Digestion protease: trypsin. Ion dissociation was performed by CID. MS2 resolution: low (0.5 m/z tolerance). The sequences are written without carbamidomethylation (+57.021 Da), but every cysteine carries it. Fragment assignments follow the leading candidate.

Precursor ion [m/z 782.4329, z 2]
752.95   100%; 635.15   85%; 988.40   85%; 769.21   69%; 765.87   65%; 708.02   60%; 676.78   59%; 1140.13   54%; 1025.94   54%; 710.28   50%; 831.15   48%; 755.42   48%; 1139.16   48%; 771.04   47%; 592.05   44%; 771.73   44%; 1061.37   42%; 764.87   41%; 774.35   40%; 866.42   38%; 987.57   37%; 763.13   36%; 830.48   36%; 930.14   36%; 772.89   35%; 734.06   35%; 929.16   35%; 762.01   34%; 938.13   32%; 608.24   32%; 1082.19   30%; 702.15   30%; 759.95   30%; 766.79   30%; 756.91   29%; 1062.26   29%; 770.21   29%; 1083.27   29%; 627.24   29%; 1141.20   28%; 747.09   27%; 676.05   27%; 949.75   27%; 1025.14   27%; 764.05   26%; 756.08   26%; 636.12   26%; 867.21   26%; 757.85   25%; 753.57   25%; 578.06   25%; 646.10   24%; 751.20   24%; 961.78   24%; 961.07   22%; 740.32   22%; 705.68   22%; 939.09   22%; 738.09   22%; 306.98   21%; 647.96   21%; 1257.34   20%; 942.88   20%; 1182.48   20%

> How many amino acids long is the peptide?
Residues: 16.

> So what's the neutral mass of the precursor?
Subtract 1.00728 from the m/z and multiply the result by 2: 1562.851 Da.

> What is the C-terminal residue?
K, that is, lysine.

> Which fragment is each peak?
306.98	y2+ +CK
578.06	y5+ +SAI
635.15	y6+ +G
938.13	y9+ +GFV
1082.19	y11+ +GS
830.48	b9+
608.24	b7-H2O+
636.12	y6+ isotope
939.09	y9+ isotope

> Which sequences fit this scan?
IVVIGGSGFVGSAICK
ID confidence: good
Other possibilities: none close